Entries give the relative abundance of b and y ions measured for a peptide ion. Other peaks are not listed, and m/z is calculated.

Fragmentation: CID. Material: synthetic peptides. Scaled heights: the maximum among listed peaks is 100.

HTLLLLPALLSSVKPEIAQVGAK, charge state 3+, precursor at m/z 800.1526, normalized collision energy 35
239.11 8 b2
275.17 4 y3
287.17 1 y6++
343.71 1 y7++
346.23 1 b6++
352.20 5 b3
374.24 6 y4
394.76 2 b7++
430.27 2 b8++
456.76 1 y9++
465.28 9 b4
486.82 7 b9++
502.30 2 y5
520.81 10 y10++
543.36 7 b10++
570.34 3 y11++
573.34 7 y6
578.37 13 b5
613.86 7 y12++
630.39 1 b12++
657.37 9 y13++
686.42 9 y7
691.45 21 b6
713.92 3 y14++
743.97 5 b14++
770.46 8 y15++
788.50 44 b7
792.50 1 b15++
815.46 2 y8
854.50 77 y17++
857.02 4 b16++
859.54 5 b8
911.05 64 y18++
912.51 100 y9
913.56 36 b17++
949.08 3 b18++
972.62 9 b9
1024.13 71 y20++
1040.61 27 y10
1062.64 4 b20++
1085.71 6 b10
1091.15 2 b21++
1139.68 9 y11
1172.74 3 b11
1226.71 6 y12
1259.77 1 b12
1313.74 6 y13
1358.84 4 b13
1426.83 2 y14
1486.94 1 b14
1539.91 1 y15
1610.95 1 y16
1708.00 3 y17
1821.08 1 y18

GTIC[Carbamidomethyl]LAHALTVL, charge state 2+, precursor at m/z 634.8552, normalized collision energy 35
231.17 15 y2
272.16 1 b3
327.20 1 y6++
332.22 13 y3
362.72 1 y7++
377.19 1 b7++
419.26 1 y8++
432.19 2 b4
445.30 2 y4
469.25 7 b9++
499.28 1 y9++
516.34 1 y5
519.77 46 b10++
545.28 1 b5
555.82 12 y10++
569.31 100 b11++
606.34 6 y11++
653.40 4 y6
724.44 3 y7
753.37 3 b7
824.41 3 b8
837.52 3 y8
937.49 46 b9
997.55 2 y9
1038.54 48 b10
1110.63 1 y10
1137.61 5 b11
1211.68 1 y11

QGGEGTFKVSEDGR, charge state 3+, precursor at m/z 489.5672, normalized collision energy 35
174.09 1 y3++
175.12 2 y1
186.09 2 b2
232.14 84 y2
238.61 2 y4++
243.11 2 b3
282.12 21 y5++
331.66 17 y6++
347.17 26 y3
372.15 2 b4
395.71 22 y7++
403.20 4 b8++
429.17 3 b5
469.24 49 y8++
476.21 39 y4
496.25 3 b10++
519.76 19 y9++
530.22 6 b6
548.28 59 y10++
560.77 3 b11++
563.24 100 y5
612.80 44 y11++
618.28 24 b12++
641.31 30 y12++
646.79 2 b13++
662.31 40 y6
669.82 24 y13++
677.29 3 b7
790.41 4 y7
805.38 3 b8
904.45 1 b9
937.47 1 y8
991.48 1 b10

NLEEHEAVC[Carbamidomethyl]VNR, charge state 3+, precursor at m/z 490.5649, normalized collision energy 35
175.12 3 y1
194.62 1 y3++
228.13 11 b2
274.63 7 y4++
289.16 3 y2
312.14 2 b5++
324.17 6 y5++
357.18 2 b3
376.66 19 b6++
388.23 9 y3
412.18 7 b7++
424.21 1 y7++
461.72 14 b8++
486.22 1 b4
492.74 1 y8++
541.73 7 b9++
548.26 24 y4
557.26 11 y9++
591.27 2 b10++
621.78 100 y10++
623.28 21 b5
647.33 4 y5
648.29 3 b11++
678.32 5 y11++
718.37 1 y6
752.32 4 b6
823.36 5 b7
847.41 1 y7
922.43 2 b8
984.47 1 y8

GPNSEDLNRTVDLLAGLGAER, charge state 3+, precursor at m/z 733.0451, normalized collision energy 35
269.12 1 b3
304.16 3 y2
337.19 1 y7++
356.16 1 b4
375.20 13 y3
393.73 2 y8++
432.22 60 y4
450.27 1 y9++
485.20 1 b5
492.23 2 b9++
507.78 1 y10++
542.75 3 b10++
545.30 21 y5
557.32 1 y11++
592.29 12 b11++
600.23 2 b6
602.33 100 y6
649.80 15 b12++
673.36 67 y7
685.89 2 y13++
706.34 29 b13++
713.31 3 b7
742.91 5 y14++
762.89 45 b14++
786.45 18 y8
798.40 84 b15++
799.45 30 y15++
826.92 29 b16++
827.35 29 b8
856.97 7 y16++
883.46 71 b17++
899.53 6 y9
911.97 26 b18++
921.49 5 y17++
965.01 5 y18++
983.45 4 b9
1012.01 5 b20++
1014.56 18 y10
1022.03 3 y19++
1070.55 1 y20++
1084.50 1 b10
1113.63 2 y11
1183.57 3 b11
1214.67 1 y12
1298.60 1 b12
1411.68 1 b13
1484.82 1 y14
1524.77 1 b14
1652.82 1 b16

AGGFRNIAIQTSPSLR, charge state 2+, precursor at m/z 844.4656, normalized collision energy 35
288.20 2 y2
333.16 5 b4
375.24 1 y3
394.21 2 b8++
450.76 4 b9++
451.26 1 y8++
472.29 39 y4
489.26 21 b5
543.32 4 y10++
559.32 28 y5
565.31 4 b11++
600.34 4 y11++
603.30 18 b6
657.35 4 b13++
660.37 28 y6
678.39 5 y12++
700.87 3 b14++
716.38 16 b7
751.93 8 y13++
757.41 3 b15++
780.44 16 y14++
787.42 37 b8
788.43 66 y7
900.51 45 b9
901.51 49 y8
972.55 100 y9
1028.56 44 b10
1085.63 50 y10
1129.61 26 b11
1199.67 75 y11
1216.64 56 b12
1313.70 2 b13
1355.78 4 y12
1400.73 10 b14
1513.81 36 b15
1559.87 1 y14

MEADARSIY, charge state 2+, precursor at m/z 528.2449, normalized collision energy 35
182.08 16 y1
261.09 41 b2
295.17 2 y2
332.13 13 b3
337.65 1 b6++
381.17 3 b7++
382.20 2 y3
398.20 1 y7++
437.71 39 b8++
447.15 10 b4
462.72 1 y8++
518.19 2 b5
538.30 7 y4
609.34 19 y5
674.29 8 b6
724.36 23 y6
761.32 7 b7
795.40 100 y7
874.41 48 b8
924.44 13 y8

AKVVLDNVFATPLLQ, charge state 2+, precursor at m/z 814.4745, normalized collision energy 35
260.16 8 y2
299.21 1 b3
373.24 1 y3
398.28 3 b4
470.30 70 y4
511.36 4 b5
529.31 1 b10++
571.34 29 y5
579.83 1 b11++
626.39 7 b6
628.36 2 b12++
642.38 8 y6
684.90 10 b13++
740.43 2 b7
741.44 37 b14++
789.45 22 y7
839.50 24 b8
888.52 3 y8
986.57 21 b9
1002.56 5 y9
1057.60 36 b10
1117.59 4 y10
1158.65 100 b11
1230.67 6 y11
1255.70 1 b12
1329.74 2 y12
1368.79 16 b13
1428.81 1 y13
1481.87 20 b14

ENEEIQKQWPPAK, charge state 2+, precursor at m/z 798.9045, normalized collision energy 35
244.09 1 b2
315.20 22 y3
373.14 5 b3
412.26 100 y4
427.75 1 y7++
436.21 1 b7++
491.78 1 y8++
500.24 1 b8++
502.18 7 b4
548.32 5 y9++
593.28 1 b9++
598.33 31 y5
612.84 16 y10++
615.26 7 b5
677.36 16 y11++
690.33 3 b11++
725.85 13 b12++
726.39 32 y6
734.38 29 y12++
743.32 8 b6
854.49 35 y7
871.42 4 b7
982.55 52 y8
999.47 12 b8
1095.63 26 y9
1185.55 64 b9
1224.67 7 y10
1282.61 5 b10
1353.72 2 y11
1450.70 5 b12
1467.76 1 y12

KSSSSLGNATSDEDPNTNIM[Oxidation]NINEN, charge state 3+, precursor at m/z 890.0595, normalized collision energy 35
262.10 1 y2
324.17 3 b7++
376.15 25 y3
381.19 2 b8++
390.20 4 b4
416.71 1 b9++
467.24 3 b10++
477.23 7 b5
489.23 3 y4
510.75 5 b11++
568.26 9 b12++
590.31 22 b6
603.27 17 y5
632.79 17 b13++
647.34 11 b7
690.30 58 b14++
750.31 36 y6
761.38 36 b8
795.85 23 b16++
832.42 60 b9
846.37 88 b17++
863.39 69 y7
903.39 9 b18++
933.46 30 b10
959.93 16 b19++
977.44 22 y8
1020.50 13 b11
1033.45 46 b20++
1078.48 13 y9
1090.47 21 b21++
1135.52 12 b12
1147.02 96 b22++
1192.53 6 y10
1204.04 27 b23++
1264.57 7 b13
1268.56 100 b24++
1289.58 24 y11
1379.59 14 b14
1404.61 12 y12
1476.64 3 b15
1533.65 6 y13
1590.69 1 b16
1648.68 1 y14
1836.76 1 y16
1918.86 1 b19

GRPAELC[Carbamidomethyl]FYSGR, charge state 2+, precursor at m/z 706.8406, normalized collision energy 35
214.13 8 b2
232.14 1 y2
311.18 2 b3
319.17 3 y3
382.22 2 b4
392.69 1 b7++
395.17 2 y6++
466.23 4 b8++
482.24 5 y4
511.26 16 b5
516.23 1 y8++
547.76 2 b9++
551.75 1 y9++
591.27 9 b10++
600.28 32 y10++
619.78 4 b11++
624.35 9 b6
629.30 10 y5
678.33 10 y11++
784.38 6 b7
789.33 15 y6
902.42 32 y7
931.45 9 b8
1031.46 11 y8
1094.51 11 b9
1102.50 7 y9
1181.54 8 b10
1199.55 100 y10
1238.56 9 b11

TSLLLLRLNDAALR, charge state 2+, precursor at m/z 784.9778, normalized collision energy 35
288.20 1 y2
302.17 2 b3
359.24 2 y3
399.27 1 b7++
415.26 2 b4
430.28 71 y4
464.77 1 y8++
521.31 1 y9++
528.34 4 b5
545.30 2 y5
570.34 2 b10++
577.85 1 y10++
634.40 1 y11++
641.38 3 b12++
641.42 3 b6
659.35 4 y6
690.94 1 y12++
734.45 2 y13++
772.43 12 y7
797.52 5 b7
910.61 3 b8
928.53 1 y8
1024.65 12 b9
1041.62 2 y9
1139.68 100 b10
1154.70 1 y10
1210.72 3 b11
1267.78 1 y11
1281.75 6 b12
1380.87 1 y12
1394.84 10 b13
1467.90 1 y13

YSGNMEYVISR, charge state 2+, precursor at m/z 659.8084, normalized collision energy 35
251.10 12 b2
262.15 29 y2
308.12 2 b3
319.19 1 y5++
375.24 46 y3
383.71 1 y6++
422.17 10 b4
449.23 4 y7++
474.30 42 y4
506.25 2 y8++
553.21 14 b5
578.28 8 y10++
637.37 92 y5
682.25 10 b6
766.41 100 y6
845.31 8 b7
897.45 47 y7
944.38 14 b8
1011.49 14 y8
1057.47 19 b9
1068.51 65 y9
1144.50 3 b10
1155.55 15 y10

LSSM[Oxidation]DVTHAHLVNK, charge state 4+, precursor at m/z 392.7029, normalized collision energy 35
131.08 1 y2++
147.11 3 y1
201.12 8 b2
204.13 1 y5+++
237.16 3 y4++
261.16 2 y2
273.49 1 y7+++
288.16 1 b3
305.69 1 y5++
307.18 2 y8+++
340.20 11 y9+++
341.21 2 y6++
360.22 3 y3
365.83 2 b10+++
378.54 3 y10+++
403.53 1 b11+++
409.74 6 y7++
427.55 5 y11+++
436.55 1 b12+++
444.20 1 b8++
456.56 100 y12+++
460.26 35 y8++
474.57 4 b13+++
479.72 16 b9++
485.57 92 y13+++
509.79 4 y9++
548.25 2 b10++
550.22 5 b5
567.31 13 y10++
604.79 1 b11++
610.37 1 y5
640.82 9 y11++
649.29 1 b6
654.32 2 b12++
681.40 1 y6
818.46 1 y7
958.43 1 b9
1018.58 1 y9